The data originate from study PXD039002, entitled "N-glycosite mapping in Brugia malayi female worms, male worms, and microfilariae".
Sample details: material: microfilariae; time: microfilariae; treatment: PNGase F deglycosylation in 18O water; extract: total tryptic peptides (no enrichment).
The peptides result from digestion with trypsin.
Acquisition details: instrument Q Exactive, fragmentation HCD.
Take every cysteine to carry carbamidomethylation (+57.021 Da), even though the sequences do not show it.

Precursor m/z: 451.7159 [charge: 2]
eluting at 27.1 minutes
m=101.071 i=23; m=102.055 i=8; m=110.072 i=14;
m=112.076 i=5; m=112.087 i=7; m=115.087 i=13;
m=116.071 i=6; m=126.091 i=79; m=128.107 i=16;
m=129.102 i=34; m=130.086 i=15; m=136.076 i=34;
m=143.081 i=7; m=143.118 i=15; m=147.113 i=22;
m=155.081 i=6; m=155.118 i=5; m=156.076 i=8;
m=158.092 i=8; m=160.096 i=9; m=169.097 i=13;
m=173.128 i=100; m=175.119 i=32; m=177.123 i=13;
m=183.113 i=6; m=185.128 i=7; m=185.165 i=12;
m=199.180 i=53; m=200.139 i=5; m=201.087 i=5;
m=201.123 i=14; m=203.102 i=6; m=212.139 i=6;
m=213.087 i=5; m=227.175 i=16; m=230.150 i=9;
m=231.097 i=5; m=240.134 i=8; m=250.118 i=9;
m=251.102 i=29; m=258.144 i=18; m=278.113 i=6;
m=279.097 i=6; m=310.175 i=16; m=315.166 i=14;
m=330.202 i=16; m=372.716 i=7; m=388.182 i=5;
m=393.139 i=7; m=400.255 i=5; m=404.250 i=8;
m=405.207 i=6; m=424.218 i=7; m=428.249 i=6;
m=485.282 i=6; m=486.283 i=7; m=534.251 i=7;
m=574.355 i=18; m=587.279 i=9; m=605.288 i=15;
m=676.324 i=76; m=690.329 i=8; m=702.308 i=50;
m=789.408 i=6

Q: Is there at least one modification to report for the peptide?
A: No.

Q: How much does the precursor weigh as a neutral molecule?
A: 901.417 Da, the result of (m/z minus 1.00728) times 2.

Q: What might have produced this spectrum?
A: TVDYNYK
Estimated confidence: confident, 99%
Could also be: none in contention

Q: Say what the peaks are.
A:
- 147.113: y1
- 310.175: y2
- 424.218: y3
- 587.279: y4
- 702.308: y5
- 201.123: b2
- 129.102: y1-H2O
- 130.086: y1-NH3
- 183.113: b2-H2O
- 173.128: a2
- 393.139: int DYN
- 136.076: imm. Y

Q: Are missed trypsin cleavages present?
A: None were missed.

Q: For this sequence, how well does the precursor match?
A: m/z (calc) = 451.7164; error = -1.0 ppm.

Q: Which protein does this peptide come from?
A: Bm2363, isoform d; Bm2363, isoform e (Bma-ajm-1, A0A4E9EYC4), residues 795 to 801.

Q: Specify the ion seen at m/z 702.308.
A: The identity of the m/z 702.308 peak is y5: the last 5 residues (DYNYK), charge 1+.